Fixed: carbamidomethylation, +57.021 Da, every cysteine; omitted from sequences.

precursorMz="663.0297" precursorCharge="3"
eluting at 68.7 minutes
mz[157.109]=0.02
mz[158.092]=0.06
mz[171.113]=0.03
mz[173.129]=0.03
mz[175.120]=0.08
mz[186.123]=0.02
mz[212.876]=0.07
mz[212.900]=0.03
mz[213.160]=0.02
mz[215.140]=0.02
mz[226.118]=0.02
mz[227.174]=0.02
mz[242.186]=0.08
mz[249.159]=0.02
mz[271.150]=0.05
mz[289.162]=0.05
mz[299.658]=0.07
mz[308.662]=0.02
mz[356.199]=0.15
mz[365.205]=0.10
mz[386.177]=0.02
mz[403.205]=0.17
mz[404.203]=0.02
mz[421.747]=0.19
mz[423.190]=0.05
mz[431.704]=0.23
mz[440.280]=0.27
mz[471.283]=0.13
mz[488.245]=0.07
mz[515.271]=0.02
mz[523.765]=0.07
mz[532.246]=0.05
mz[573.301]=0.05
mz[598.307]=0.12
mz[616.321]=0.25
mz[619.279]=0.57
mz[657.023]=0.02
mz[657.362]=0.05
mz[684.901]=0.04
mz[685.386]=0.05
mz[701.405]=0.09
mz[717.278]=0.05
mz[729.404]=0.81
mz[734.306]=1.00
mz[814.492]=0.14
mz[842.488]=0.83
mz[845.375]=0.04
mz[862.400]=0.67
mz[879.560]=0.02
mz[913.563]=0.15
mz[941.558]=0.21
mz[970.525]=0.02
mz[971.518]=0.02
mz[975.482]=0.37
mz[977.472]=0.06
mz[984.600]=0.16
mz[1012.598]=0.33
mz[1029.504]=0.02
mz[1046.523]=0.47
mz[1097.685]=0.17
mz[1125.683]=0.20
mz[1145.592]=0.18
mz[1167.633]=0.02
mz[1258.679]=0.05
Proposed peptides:
  RNPFTLLVALKDSENGGR - 99%
Modified residues: none; Molecular formula: C86H143N27O27; Calculated monoisotopic mass: 1986.0647 Da; Mass error: +1.3 ppm; Share of listed intensity explained: 93%; Bond coverage: 14 of 17; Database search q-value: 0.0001; Source protein: Maltase (DPMN_083432, A0A9D3Y8W0); Residues: 1801-1818; Protein's organism: Dreissena polymorpha; Order not shown by the fragments: R1-N2, P3-F4
Peak identities:
m/z 157.109: y1-H2O
m/z 158.092: y1-NH3
m/z 171.113: int. VA
m/z 175.120: y1
m/z 213.160: int. LV
m/z 215.140: int. TL
m/z 227.174: int. LL
m/z 242.186: int. LK
m/z 271.150: b2
m/z 289.162: y3
m/z 299.658: b5-H2O^2+
m/z 308.662: b5^2+
m/z 356.199: b6-H2O^2+
m/z 365.205: b6^2+
m/z 386.177: y4-NH3
m/z 403.205: y4
m/z 421.747: b7^2+
m/z 423.190: y8-NH3^2+
m/z 431.704: y8^2+
m/z 471.283: b8^2+
m/z 488.245: y9^2+
m/z 515.271: b4
m/z 523.765: y10^2+
m/z 532.246: y5
m/z 573.301: y11^2+
m/z 598.307: b5-H2O
m/z 616.321: b5
m/z 619.279: y6
m/z 657.023: p-H2O^3+
m/z 657.362: p-H2O^3+ isotope
m/z 684.901: b12^2+
m/z 701.405: a6
m/z 717.278: y7-NH3
m/z 729.404: b6
m/z 734.306: y7
m/z 814.492: a7
m/z 842.488: b7
m/z 845.375: y8-NH3
m/z 862.400: y8
m/z 913.563: a8
m/z 941.558: b8
m/z 975.482: y9
m/z 984.600: a9
m/z 1012.598: b9
m/z 1029.504: y10-NH3
m/z 1046.523: y10
m/z 1097.685: a10
m/z 1125.683: b10
m/z 1145.592: y11
m/z 1258.679: y12

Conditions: The sample under study is from Dreissena polymorpha. Proteins were proteolysed with trypsin. Measurements were performed with Q Exactive HF as the instrument.